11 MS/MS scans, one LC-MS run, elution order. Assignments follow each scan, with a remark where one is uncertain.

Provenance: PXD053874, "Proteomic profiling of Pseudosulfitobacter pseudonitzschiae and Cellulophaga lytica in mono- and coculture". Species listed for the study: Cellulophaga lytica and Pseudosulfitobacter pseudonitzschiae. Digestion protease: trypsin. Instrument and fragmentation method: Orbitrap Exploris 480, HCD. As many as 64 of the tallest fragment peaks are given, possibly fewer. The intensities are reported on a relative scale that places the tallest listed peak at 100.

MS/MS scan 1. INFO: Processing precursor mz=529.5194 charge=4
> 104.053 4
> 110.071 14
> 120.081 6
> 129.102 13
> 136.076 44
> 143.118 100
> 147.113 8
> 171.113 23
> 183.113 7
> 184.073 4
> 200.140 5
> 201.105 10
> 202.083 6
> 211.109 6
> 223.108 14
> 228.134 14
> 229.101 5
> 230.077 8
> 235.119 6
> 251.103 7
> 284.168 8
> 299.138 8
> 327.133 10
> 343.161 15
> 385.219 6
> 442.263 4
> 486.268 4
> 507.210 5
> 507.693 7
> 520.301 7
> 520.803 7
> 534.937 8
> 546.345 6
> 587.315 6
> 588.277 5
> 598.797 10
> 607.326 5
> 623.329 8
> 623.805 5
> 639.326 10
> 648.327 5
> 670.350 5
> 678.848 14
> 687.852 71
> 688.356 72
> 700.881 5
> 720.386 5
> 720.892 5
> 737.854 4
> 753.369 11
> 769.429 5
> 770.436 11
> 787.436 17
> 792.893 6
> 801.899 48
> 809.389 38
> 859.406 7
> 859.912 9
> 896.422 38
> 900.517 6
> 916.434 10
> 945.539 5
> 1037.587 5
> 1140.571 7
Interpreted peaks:
y1: 147.113
y2: 284.168
y3: 385.219
y4: 486.268
y5: 587.315
y6: 688.356
y7: 787.436
y8: 900.517
y9: 1037.587
y10: 1140.571
y11(2+): 639.326
y12(2+): 687.852
y13(2+): 753.369
y14(2+): 801.899
y14(3+): 534.937
y15(2+): 859.406
b2: 171.113
b17(2+): 916.434
y1-18: 129.102
y4-17(2+): 235.119
y6-18: 670.350
y7-18: 769.429
y12-18(2+): 678.848
y14-18(2+): 792.893
a2: 143.118
LN-28 internal: 200.140
PM-28 internal: 201.105
ND-28 internal: 202.083
LN internal: 228.134
PM internal: 229.101
ND internal: 230.077
LND internal: 343.161
Imm-M: 104.053
Imm-H: 110.071
y15(2+) iso1: 859.912
Match: GILNDPMPHCHIVTTTTHK (0.90)
Measured neutral mass: 2114.048 Da

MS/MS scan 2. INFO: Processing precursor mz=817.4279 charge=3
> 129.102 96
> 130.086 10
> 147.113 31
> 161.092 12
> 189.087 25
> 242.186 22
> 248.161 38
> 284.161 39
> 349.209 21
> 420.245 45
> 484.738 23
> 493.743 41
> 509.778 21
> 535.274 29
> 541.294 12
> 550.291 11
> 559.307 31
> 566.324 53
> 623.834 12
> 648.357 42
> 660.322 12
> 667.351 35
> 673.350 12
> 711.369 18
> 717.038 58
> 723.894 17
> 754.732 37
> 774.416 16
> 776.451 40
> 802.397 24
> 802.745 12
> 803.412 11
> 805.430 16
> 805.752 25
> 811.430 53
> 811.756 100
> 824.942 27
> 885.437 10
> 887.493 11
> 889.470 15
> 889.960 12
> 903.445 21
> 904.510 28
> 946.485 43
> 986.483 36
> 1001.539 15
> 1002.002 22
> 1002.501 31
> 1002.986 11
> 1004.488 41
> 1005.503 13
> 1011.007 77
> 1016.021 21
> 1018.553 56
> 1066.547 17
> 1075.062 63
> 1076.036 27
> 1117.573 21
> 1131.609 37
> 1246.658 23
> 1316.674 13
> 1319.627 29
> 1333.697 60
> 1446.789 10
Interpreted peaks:
y1: 147.113
y2: 248.161
y3: 349.209
y4: 420.245
y5: 535.274
y6: 648.357
y7: 776.451
y8: 904.510
y9: 1018.553
y9(2+): 509.778
y10(2+): 566.324
y11: 1246.658
y11(2+): 623.834
b2: 189.087
y1-18: 129.102
y1-17: 130.086
b3-18: 284.161
a2: 161.092
Match: STINEQEGTIEN[+0.9840]LNQKLDATTK isolated at M+2 (0.70) / STINEQEGTIENLNQKLDATTK isolated at M+3 (0.15)
Measured neutral mass: 2449.262 Da (M+2 peak)

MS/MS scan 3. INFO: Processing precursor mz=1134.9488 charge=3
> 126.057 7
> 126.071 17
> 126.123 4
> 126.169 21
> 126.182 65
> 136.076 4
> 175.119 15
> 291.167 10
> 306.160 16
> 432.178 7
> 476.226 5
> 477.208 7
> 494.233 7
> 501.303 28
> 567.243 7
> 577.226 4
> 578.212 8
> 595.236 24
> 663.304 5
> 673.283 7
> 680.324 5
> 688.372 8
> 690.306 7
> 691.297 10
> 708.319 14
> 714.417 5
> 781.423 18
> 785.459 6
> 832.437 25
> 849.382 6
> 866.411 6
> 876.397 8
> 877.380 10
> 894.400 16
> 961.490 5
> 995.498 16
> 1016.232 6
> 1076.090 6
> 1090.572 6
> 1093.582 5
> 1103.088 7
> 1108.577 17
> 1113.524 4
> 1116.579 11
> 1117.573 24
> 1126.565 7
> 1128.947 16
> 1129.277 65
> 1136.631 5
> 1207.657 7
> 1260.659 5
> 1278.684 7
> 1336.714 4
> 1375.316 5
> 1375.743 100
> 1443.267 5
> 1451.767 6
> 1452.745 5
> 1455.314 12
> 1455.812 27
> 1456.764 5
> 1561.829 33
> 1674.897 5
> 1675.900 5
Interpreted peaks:
y3: 291.167
y5: 501.303
y8: 714.417
y9: 785.459
y27(2+): 1455.314
y28(3+): 1016.232
b4: 494.233
b11: 1260.659
b26(2+): 1451.767
b4-18: 476.226
b4-17: 477.208
b23-17(2+): 1336.714
b26-17(2+): 1443.267
p-18(3+): 1128.947
p-17(3+): 1129.277
Imm-Y: 136.076
y27(2+) iso1: 1455.812
Match: QVEHPITEQVVDYDLIREQILVAGGVPISGK (0.60)
Measured neutral mass: 3401.825 Da

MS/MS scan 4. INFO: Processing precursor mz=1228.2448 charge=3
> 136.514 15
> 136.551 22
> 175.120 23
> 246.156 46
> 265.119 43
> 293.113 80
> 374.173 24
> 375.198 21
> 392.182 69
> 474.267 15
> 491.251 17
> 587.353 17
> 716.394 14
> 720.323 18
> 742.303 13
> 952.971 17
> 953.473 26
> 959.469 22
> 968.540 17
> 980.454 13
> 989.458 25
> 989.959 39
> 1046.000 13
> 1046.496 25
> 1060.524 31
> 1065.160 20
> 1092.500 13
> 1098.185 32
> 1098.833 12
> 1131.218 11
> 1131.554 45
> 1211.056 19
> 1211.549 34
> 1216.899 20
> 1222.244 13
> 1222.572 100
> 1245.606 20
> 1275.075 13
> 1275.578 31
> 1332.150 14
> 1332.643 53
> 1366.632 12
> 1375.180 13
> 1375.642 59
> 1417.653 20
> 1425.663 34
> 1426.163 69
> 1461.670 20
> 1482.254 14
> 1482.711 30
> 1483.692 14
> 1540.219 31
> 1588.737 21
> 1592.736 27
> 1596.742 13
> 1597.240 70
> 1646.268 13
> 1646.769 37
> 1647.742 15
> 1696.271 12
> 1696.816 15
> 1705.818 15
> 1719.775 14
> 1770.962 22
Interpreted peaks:
y1: 175.120
y2: 246.156
y3: 375.198
y4: 474.267
y5: 587.353
y6: 716.394
y8: 959.469
y9: 1060.524
y10: 1131.554
y11: 1245.606
y12: 1332.643
y13: 1461.670
y14: 1592.736
y15: 1705.818
y17(2+): 952.971
y21(2+): 1211.056
y22(2+): 1275.075
y25(2+): 1425.663
y28(2+): 1596.742
y29(2+): 1646.268
b2: 293.113
b3: 392.182
b4: 491.251
b6: 720.323
b17(2+): 989.458
b18(2+): 1046.000
y24-17(2+): 1366.632
b3-18: 374.173
b17-18(2+): 980.454
a2: 265.119
p-18(3+): 1222.244
p-17(3+): 1222.572
y17(2+) iso1: 953.473
b17(2+) iso1: 989.959
b18(2+) iso1: 1046.496
y21(2+) iso1: 1211.549
y22(2+) iso1: 1275.578
y25(2+) iso1: 1426.163
y29(2+) iso1: 1646.769
Match: EYVVNDLTSLQSEYDKAIMESNATNEELVEAR + a sodium ion in place of a proton (+21.982 Da) (site open) (0.90)
Measured neutral mass: 3681.713 Da

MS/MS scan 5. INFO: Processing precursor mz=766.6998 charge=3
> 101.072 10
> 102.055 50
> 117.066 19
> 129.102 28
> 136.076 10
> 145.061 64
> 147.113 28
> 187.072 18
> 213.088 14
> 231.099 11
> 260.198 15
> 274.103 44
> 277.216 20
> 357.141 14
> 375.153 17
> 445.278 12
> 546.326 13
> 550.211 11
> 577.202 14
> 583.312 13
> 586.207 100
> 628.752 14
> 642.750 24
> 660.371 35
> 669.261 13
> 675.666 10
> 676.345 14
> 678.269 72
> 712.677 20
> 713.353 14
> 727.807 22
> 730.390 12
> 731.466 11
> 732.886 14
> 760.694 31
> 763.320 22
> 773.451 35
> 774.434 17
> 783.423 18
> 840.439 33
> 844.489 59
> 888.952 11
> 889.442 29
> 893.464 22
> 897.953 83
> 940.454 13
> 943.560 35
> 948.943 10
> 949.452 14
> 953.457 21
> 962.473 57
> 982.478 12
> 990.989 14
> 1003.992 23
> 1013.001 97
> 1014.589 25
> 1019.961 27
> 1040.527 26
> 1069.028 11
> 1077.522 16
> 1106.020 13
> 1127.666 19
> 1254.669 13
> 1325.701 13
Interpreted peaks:
y1: 147.113
y2: 260.198
y4: 445.278
y5: 546.326
y6: 660.371
y7: 773.451
y8: 844.489
y9: 943.560
y10: 1014.589
y11: 1127.666
y13(2+): 676.345
y14(2+): 732.886
y15(2+): 783.423
y16(2+): 840.439
y17(2+): 897.953
y18(2+): 962.473
y19(2+): 1013.001
y19(3+): 675.666
y20(2+): 1077.522
y21(2+): 1106.020
b2: 145.061
b3: 274.103
b4: 375.153
y1-18: 129.102
y17-18(2+): 888.952
y17-17(2+): 889.442
y18-18(2+): 953.457
y19-18(2+): 1003.992
b4-18: 357.141
a2: 117.066
p-18(3+): 760.694
GE internal: 187.072
ET-18 internal: 213.088
ET internal: 231.099
Imm-Q: 101.072
Imm-E: 102.055
Match: SGETEDNTIADLAVALNTGQIK and a calcium ion in place of two protons (+37.947 Da), position not fixed by the fragments (0.90)
Measured neutral mass: 2297.078 Da

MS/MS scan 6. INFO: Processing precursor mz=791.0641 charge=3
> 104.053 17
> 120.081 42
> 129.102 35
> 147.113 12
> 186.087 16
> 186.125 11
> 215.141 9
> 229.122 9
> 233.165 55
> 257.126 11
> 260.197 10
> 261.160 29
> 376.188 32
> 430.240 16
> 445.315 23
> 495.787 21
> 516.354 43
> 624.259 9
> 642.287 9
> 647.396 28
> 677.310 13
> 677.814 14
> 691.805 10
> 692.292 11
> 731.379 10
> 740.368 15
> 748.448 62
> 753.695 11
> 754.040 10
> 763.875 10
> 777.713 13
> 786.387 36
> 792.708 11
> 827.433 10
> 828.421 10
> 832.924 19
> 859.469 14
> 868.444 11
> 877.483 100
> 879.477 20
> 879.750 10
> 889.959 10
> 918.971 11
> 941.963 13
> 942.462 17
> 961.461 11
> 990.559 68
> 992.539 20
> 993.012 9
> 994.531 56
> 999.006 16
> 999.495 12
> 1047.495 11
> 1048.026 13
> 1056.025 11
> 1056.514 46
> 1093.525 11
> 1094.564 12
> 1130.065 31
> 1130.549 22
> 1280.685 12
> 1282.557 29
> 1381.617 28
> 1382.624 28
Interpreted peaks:
y1: 147.113
y2: 260.197
y4: 445.315
y5: 516.354
y6: 647.396
y7: 748.448
y8: 877.483
y9: 990.559
y9(2+): 495.787
y15(2+): 827.433
y17(2+): 941.963
y19(2+): 1056.025
b2: 261.160
b3: 376.188
b8: 961.461
b11: 1282.557
b12: 1381.617
b19(2+): 1056.514
y1-18: 129.102
y8-18: 859.469
y8-18(2+): 430.240
b7-18: 828.421
b19-18(2+): 1047.495
a2: 233.165
GK internal: 186.125
Imm-M: 104.053
Imm-F: 120.081
y17(2+) iso1: 942.462
b12 iso1: 1382.624
Match: IFDLNDKDMSCVIETMAGKIK (0.90)
Measured neutral mass: 2370.170 Da

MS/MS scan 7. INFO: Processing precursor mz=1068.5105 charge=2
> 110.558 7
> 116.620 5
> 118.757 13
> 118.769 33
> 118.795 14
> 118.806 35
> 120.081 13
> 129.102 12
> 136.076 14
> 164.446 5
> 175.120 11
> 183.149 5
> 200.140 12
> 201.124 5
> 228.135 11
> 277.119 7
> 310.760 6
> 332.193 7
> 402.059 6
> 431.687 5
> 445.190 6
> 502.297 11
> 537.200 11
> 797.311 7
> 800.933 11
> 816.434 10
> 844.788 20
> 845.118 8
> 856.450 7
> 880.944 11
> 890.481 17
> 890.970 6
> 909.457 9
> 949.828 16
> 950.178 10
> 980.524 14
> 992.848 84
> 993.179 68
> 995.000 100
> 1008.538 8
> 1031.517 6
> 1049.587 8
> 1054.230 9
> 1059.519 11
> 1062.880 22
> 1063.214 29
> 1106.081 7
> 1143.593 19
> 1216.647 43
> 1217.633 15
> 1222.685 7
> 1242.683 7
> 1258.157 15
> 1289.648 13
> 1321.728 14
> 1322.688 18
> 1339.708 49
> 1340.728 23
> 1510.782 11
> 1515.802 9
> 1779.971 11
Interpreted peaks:
y3: 332.193
y5: 502.297
y9: 980.524
y10: 1143.593
y12: 1339.708
y14: 1510.782
b2: 277.119
b7: 797.311
y1-18: 129.102
y12-17: 1322.688
b4-18: 537.200
AVG internal: 228.135
Imm-F: 120.081
Imm-Y: 136.076
Match: EFYDAGNPVYCIYVAVGQK (0.90)
Measured neutral mass: 2135.006 Da

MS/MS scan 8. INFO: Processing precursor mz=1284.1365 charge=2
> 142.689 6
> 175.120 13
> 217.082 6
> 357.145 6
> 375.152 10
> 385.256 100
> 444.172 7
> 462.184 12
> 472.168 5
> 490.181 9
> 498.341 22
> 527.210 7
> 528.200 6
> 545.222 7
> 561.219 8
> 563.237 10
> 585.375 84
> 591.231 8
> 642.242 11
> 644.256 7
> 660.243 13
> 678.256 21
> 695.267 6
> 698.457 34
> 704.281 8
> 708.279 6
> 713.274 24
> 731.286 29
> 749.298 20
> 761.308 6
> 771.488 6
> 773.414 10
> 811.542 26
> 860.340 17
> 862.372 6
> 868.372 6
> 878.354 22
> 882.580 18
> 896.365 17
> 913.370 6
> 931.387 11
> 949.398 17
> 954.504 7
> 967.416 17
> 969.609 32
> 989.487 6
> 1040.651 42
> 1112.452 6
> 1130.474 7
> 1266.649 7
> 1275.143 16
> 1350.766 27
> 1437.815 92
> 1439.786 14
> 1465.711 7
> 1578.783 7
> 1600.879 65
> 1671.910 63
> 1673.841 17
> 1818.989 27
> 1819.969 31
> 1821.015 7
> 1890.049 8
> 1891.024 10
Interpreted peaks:
y1: 175.120
y3: 385.256
y4: 498.341
y5: 585.375
y6: 698.457
y7: 811.542
y8: 882.580
y9: 969.609
y10: 1040.651
y14: 1350.766
y15: 1437.815
y16: 1600.879
y17: 1671.910
y18: 1818.989
b5: 462.184
b6: 563.237
b7: 678.256
b8: 749.298
b9: 896.365
b10: 967.416
b11: 1130.474
b5-18: 444.172
b6-18: 545.222
b7-18: 660.243
b8-18: 731.286
b9-18: 878.354
b10-18: 949.398
b11-18: 1112.452
a9: 868.372
p-18(2+): 1275.143
TD internal: 217.082
TGTD internal: 375.152
Match: STGTDTDAFAYSN[-17.0265]GGVASALISLPLR (0.70)
Measured neutral mass: 2566.258 Da

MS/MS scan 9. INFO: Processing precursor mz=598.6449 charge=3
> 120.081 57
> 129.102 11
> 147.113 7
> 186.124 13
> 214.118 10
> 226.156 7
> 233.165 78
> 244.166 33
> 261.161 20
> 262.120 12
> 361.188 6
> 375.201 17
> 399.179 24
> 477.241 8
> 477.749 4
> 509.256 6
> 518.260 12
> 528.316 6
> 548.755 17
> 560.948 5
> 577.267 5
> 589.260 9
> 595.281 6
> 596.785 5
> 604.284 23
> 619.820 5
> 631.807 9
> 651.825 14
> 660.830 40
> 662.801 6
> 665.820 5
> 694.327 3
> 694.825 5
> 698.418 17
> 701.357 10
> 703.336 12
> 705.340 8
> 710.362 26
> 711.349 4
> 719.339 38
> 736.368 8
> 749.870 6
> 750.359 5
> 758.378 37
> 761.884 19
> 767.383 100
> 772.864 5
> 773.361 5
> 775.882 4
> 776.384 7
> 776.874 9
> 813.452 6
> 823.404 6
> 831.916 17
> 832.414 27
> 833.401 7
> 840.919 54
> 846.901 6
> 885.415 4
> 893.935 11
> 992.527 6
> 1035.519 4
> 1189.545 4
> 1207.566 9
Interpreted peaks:
y1: 147.113
y2: 244.166
y5: 528.316
y7: 698.418
y10: 1035.519
y10(2+): 518.260
y12: 1207.566
y12(2+): 604.284
y13(2+): 660.830
y14(2+): 710.362
y15(2+): 767.383
y16(2+): 840.919
y16(3+): 560.948
b2: 261.161
b3: 375.201
y1-18: 129.102
y2-18: 226.156
y10-18(2+): 509.256
y12-18: 1189.545
y12-18(2+): 595.281
y13-18(2+): 651.825
y14-18(2+): 701.357
y15-18(2+): 758.378
y16-18(2+): 831.916
y16-17(2+): 832.414
a2: 233.165
NV-28 internal: 186.124
NV internal: 214.118
FN internal: 262.120
FNV internal: 361.188
Imm-F: 120.081
Match: LFNVIGDAIDGLGNLPK with a calcium ion in place of two protons (+37.947 Da) (unlocalised) (0.90)
Measured neutral mass: 1792.913 Da

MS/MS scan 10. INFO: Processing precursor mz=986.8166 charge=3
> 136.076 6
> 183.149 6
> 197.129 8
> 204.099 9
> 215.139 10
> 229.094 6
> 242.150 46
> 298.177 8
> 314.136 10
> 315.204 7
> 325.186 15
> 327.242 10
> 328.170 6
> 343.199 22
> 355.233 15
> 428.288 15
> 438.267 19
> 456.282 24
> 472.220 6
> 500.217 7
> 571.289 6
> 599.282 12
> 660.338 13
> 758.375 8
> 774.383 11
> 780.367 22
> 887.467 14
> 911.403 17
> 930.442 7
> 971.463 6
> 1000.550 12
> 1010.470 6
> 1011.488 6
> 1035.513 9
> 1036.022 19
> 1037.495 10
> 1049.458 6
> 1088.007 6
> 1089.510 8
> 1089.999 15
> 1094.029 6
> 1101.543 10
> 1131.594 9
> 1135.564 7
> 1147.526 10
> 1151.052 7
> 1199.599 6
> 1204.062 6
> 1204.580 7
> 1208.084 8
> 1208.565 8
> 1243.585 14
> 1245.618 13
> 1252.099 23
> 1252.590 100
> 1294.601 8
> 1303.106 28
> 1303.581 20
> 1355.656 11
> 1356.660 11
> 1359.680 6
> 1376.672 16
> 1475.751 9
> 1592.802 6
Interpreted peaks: -
Match: no peptide assigned
Measured neutral mass: 2957.428 Da

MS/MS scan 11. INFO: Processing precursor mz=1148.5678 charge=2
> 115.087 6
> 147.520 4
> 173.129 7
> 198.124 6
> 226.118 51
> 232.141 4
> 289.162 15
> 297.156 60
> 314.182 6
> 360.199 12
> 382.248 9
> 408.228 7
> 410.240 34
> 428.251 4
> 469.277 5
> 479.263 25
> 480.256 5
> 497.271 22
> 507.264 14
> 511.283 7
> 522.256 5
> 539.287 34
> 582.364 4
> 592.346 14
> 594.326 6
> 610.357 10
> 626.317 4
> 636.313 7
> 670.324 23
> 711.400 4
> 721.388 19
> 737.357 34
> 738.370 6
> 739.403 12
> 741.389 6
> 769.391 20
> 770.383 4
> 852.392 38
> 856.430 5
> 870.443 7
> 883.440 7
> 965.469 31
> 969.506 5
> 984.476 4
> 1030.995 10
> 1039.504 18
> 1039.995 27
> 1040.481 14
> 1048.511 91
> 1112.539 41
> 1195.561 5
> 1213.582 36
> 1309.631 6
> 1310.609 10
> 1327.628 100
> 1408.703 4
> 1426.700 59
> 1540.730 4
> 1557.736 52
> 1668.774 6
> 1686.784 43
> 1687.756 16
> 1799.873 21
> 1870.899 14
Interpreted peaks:
y2: 232.141
y3: 289.162
y4: 360.199
y5: 507.264
y6: 636.313
y7: 737.357
y8: 852.392
y9: 965.469
y10: 1112.539
y11: 1213.582
y12: 1327.628
y13: 1426.700
y14: 1557.736
y15: 1686.784
y16: 1799.873
y17: 1870.899
y19(2+): 1048.511
b5: 497.271
b6: 610.357
b7: 739.403
b8: 870.443
b9: 969.506
y12-18: 1309.631
y12-17: 1310.609
y13-18: 1408.703
y15-18: 1668.774
y19-18(2+): 1039.504
y19-17(2+): 1039.995
b4-18: 408.228
b5-18: 479.263
b6-18: 592.346
b7-18: 721.388
a2: 173.129
a5: 469.277
a6: 582.364
a7: 711.400
PQ-28 internal: 198.124
PQ internal: 226.118
PQA internal: 297.156
LPQA internal: 410.240
PQALE internal: 539.287
PQALEM internal: 670.324
Match: SLPQALEMVNTFLDTEFAGGR (0.99)
Modifications: none; Calculated monoisotopic mass: 2295.1205 Da; Precursor error: +0.2 ppm; Measured neutral mass: 2295.121 Da; Stretches of unproven order: S1-L2, P3-Q4, G20-R21